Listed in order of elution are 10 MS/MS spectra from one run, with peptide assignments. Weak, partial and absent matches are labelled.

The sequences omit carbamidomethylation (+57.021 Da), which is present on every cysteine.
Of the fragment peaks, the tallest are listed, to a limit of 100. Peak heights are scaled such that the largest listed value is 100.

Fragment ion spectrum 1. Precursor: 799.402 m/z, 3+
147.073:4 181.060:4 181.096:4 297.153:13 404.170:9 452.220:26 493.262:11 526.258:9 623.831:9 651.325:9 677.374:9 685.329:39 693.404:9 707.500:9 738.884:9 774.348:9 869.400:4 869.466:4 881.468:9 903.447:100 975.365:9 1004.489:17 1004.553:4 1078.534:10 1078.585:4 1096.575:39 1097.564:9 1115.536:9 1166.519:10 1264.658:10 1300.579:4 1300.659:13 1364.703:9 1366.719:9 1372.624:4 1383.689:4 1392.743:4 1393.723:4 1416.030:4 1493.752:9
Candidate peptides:
1) LLHESLSTGGTPAQTPGDTPTTSK, probable, 90%
Modifications: none; Cleavages seen: 6 of 23; Measured neutral mass: 2395.184 Da
What each peak is:
m/z 452.220: y(9)^2
m/z 623.831: b(13)-H2O^2
m/z 693.404: b(6)
m/z 738.884: b(15)-NH3^2
m/z 881.468: b(8)
m/z 903.447: y(9)
m/z 1004.489: y(10)
m/z 1078.534: b(11)-H2O
m/z 1096.575: b(11)
m/z 1115.536: y(11)-NH3
m/z 1264.658: b(13)
m/z 1300.659: y(13)
m/z 1383.689: y(14)-H2O
m/z 1493.752: b(15)

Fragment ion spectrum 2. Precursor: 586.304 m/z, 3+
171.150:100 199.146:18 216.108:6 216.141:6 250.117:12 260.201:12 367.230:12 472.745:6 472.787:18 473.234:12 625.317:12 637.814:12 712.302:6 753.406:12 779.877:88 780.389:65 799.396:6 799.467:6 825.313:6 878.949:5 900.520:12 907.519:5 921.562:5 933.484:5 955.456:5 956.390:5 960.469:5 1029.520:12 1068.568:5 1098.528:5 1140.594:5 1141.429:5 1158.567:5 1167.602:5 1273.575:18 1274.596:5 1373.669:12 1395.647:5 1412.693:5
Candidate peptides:
1) VVSVVDEEFKYESVK, probable, 90%
Modifications: none; Cleavages seen: 6 of 14; Measured neutral mass: 1755.890 Da
What each peak is:
m/z 171.150: a(2)
m/z 199.146: b(2)
m/z 367.230: b(4)-H2O
m/z 625.317: y(5)
m/z 753.406: y(6)
m/z 779.877: y(13)^2
m/z 878.949: p^2
m/z 1029.520: y(8)
m/z 1158.567: y(9)
m/z 1273.575: y(10)

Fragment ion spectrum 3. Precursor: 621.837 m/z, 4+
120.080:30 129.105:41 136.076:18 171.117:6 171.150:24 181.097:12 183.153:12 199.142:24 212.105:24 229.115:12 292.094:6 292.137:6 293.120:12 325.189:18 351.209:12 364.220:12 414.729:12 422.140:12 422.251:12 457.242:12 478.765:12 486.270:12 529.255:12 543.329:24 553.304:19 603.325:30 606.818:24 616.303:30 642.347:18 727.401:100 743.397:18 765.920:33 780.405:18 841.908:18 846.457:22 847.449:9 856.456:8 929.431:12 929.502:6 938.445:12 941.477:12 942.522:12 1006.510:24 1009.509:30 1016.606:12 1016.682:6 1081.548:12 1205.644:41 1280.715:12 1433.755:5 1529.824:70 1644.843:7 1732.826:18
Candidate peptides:
1) VVKPTSDIDPNLPVYEEVDKVK, probable, 90%
Modifications: none; Cleavages seen: 7 of 21; Measured neutral mass: 2483.319 Da
What each peak is:
m/z 136.076: imm Y
m/z 171.150: a(2)
m/z 199.142: b(2)
m/z 325.189: int PNL
m/z 414.729: y(7)-H2O^2
m/z 603.325: y(10)^2
m/z 727.401: b(7)
m/z 846.457: y(7)
m/z 1009.509: y(8)
m/z 1205.644: y(10)
m/z 1529.824: y(13)
m/z 1644.843: y(14)

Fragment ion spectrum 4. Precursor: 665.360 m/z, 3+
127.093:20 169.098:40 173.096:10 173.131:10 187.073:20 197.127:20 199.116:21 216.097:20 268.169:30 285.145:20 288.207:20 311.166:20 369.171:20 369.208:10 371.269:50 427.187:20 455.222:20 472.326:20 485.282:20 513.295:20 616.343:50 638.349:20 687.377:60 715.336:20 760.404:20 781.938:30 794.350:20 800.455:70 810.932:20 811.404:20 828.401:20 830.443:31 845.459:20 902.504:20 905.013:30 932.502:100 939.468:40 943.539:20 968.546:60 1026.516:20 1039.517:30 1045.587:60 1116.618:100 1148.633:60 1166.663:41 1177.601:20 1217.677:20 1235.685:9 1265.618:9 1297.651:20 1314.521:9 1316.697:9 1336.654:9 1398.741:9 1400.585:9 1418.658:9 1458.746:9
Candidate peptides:
1) NTIQSGNIPTPALAIQAER, probable, 90%
Modifications: none; Cleavages seen: 7 of 18; Measured neutral mass: 1993.058 Da
What each peak is:
m/z 216.097: b(2)
m/z 311.166: b(3)-H2O
m/z 616.343: y(5)
m/z 687.377: y(6)
m/z 715.336: b(7)
m/z 760.404: y(15)-H2O^2
m/z 800.455: y(7)
m/z 811.404: b(8)-NH3
m/z 968.546: y(9)
m/z 1026.516: b(10)
m/z 1148.633: y(11)-H2O
m/z 1166.663: y(11)
m/z 1177.601: b(12)-NH3

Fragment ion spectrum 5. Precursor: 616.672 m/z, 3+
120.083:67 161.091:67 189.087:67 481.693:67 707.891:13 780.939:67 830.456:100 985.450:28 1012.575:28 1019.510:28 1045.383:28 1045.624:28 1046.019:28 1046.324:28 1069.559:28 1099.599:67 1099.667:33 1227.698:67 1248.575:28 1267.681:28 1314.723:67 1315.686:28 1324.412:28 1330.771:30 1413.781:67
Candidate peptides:
1) TSVFVSGASGFIAQHIVK, probable, 90%
Modifications: none; Cleavages seen: 6 of 17; Measured neutral mass: 1846.994 Da
What each peak is:
m/z 120.083: imm F
m/z 161.091: a(2)
m/z 189.087: b(2)
m/z 780.939: y(15)^2
m/z 830.456: y(16)^2
m/z 1012.575: y(9)
m/z 1227.698: y(12)
m/z 1314.723: y(13)
m/z 1413.781: y(14)

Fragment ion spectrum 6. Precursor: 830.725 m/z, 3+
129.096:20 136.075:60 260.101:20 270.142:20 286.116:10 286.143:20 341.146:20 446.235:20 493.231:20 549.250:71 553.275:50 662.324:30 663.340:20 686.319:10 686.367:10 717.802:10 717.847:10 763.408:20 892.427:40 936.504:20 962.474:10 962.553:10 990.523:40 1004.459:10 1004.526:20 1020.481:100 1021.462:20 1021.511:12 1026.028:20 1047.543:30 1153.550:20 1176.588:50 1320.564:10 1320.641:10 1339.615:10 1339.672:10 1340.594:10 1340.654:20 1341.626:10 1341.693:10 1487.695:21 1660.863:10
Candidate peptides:
1) LPMGVHNAAVDAYMGAETLGEMGR, probable, 90%
Modifications: none; Cleavages seen: 9 of 23; Measured neutral mass: 2489.153 Da
What each peak is:
m/z 136.075: imm Y
m/z 286.143: int AVD
m/z 446.235: b(9)^2
m/z 549.250: y(5)
m/z 553.275: b(11)^2
m/z 662.324: y(6)
m/z 892.427: y(8)
m/z 962.474: b(19)-H2O^2
m/z 990.523: b(10)
m/z 1020.481: y(10)
m/z 1176.588: b(12)
m/z 1339.672: b(13)

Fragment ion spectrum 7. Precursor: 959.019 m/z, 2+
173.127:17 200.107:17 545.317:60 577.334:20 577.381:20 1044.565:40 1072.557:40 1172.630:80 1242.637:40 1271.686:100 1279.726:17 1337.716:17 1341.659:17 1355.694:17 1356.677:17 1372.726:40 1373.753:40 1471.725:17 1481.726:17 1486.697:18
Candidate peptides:
1) FNLGLTVQGESILPATEK, probable, 90%
Modifications: none; Cleavages seen: 5 of 17; Measured neutral mass: 1916.023 Da
What each peak is:
m/z 545.317: b(5)
m/z 1044.565: y(10)
m/z 1172.630: y(11)
m/z 1242.637: b(12)-NH3
m/z 1271.686: y(12)
m/z 1355.694: b(13)-NH3
m/z 1372.726: b(13)

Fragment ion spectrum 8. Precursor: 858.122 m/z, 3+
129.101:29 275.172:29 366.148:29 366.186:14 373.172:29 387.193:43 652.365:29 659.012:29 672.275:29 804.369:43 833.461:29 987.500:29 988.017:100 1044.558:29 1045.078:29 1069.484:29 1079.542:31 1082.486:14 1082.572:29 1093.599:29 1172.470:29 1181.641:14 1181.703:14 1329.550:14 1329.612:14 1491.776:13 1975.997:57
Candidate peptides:
1) ATDVVIPQAGELSLVFKPADGSETK, possible, 60%
Measured neutral mass: 2571.344 Da
What each peak is:
m/z 129.101: y(1)-H2O
m/z 387.193: b(4)
m/z 804.369: y(8)
m/z 987.500: y(19)^2
m/z 1079.542: y(10)
m/z 1093.599: y(21)^2
m/z 1491.776: y(14)

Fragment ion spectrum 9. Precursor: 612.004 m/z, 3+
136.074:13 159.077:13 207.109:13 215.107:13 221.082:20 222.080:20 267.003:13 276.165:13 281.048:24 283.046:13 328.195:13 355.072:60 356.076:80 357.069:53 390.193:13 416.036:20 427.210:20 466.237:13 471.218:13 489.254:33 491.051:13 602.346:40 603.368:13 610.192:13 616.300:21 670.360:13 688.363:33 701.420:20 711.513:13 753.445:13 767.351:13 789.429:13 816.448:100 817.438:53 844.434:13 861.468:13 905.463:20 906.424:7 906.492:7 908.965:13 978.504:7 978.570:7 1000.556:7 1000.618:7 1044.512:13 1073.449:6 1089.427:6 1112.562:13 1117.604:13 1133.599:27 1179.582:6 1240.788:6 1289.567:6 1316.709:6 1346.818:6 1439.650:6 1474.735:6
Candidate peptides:
1) YLIQTSQALDVIVGGEK, probable, 90%
Modifications: none; Cleavages seen: 7 of 16; Measured neutral mass: 1832.990 Da
What each peak is:
m/z 136.074: imm Y
m/z 390.193: y(4)
m/z 602.346: y(6)
m/z 688.363: b(6)-H2O
m/z 701.420: y(7)
m/z 816.448: y(8)
m/z 905.463: b(8)
m/z 1000.556: y(10)
m/z 1133.599: b(10)
m/z 1316.709: y(13)

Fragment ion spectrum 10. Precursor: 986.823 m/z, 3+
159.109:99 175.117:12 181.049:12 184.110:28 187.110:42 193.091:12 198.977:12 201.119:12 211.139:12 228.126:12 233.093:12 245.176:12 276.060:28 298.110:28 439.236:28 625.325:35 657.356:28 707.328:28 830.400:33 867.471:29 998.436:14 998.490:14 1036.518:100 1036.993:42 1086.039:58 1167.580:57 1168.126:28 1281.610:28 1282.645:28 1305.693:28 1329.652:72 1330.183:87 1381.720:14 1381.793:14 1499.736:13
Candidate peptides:
1) SVNPNLYVVAELFSGSEEMDKVFVER, probable, 90%
Modifications: none; Cleavages seen: 8 of 25; Measured neutral mass: 2957.447 Da
What each peak is:
m/z 175.117: y(1)
m/z 187.110: b(2)
m/z 625.325: b(6)
m/z 830.400: y(14)^2
m/z 1036.518: y(18)^2
m/z 1086.039: y(19)^2
m/z 1167.580: y(20)^2
m/z 1281.610: y(10)
m/z 1282.645: b(12)-NH3
m/z 1329.652: y(23)^2

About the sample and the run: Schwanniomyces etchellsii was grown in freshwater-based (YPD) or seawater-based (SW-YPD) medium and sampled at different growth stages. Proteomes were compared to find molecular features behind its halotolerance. The peptides result from digestion with trypsin. Instrument: TripleTOF 6600+.